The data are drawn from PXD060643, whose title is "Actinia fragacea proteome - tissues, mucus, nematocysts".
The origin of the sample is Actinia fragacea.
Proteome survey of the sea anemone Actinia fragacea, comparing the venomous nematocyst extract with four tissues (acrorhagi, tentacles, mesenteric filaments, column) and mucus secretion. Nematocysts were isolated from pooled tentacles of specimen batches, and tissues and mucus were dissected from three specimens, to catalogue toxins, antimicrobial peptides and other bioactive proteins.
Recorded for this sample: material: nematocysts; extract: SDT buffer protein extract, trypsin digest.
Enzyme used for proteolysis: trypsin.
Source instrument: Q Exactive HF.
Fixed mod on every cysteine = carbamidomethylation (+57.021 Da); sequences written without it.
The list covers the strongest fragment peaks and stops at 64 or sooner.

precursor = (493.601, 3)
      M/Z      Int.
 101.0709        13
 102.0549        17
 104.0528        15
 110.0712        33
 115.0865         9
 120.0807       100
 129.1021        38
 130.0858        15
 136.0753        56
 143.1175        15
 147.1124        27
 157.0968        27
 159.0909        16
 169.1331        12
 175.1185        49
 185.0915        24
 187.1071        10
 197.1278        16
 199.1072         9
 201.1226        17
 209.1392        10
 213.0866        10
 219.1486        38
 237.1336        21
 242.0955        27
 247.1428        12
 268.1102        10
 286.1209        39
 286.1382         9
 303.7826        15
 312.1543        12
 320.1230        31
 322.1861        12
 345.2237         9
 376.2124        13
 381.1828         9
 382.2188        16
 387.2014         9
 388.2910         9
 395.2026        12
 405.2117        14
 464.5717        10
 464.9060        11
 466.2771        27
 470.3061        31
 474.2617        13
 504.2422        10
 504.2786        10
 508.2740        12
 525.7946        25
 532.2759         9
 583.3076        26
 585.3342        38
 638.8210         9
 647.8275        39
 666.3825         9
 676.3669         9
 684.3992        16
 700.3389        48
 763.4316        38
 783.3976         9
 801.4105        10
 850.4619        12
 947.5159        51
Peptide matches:
1. VFDGIPSPYDKIK (0.99)
PTMs: none
Explained intensity: 38%
Bond coverage: 7 of 12
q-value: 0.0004
Residues the ladder does not order: V1-F2, D3-I5, Y9-D10, K11-I12
Peak labels: 120.0807 -> immonium F, 136.0753 -> immonium Y, 947.5159 -> y8, 129.1021 -> y1-H2O, 219.1486 -> a2, 763.4316 -> y6, 320.1230 -> internal-FDG, 147.1124 -> y1, 382.2188 -> y6++, 130.0858 -> y1-NH3, 474.2617 -> y8++, 850.4619 -> y7, 247.1428 -> b2, 504.2786 -> a5, 504.2422 -> internal-PYDK, 666.3825 -> y5, 532.2759 -> b5, 286.1382 -> internal-DGI, 388.2910 -> y3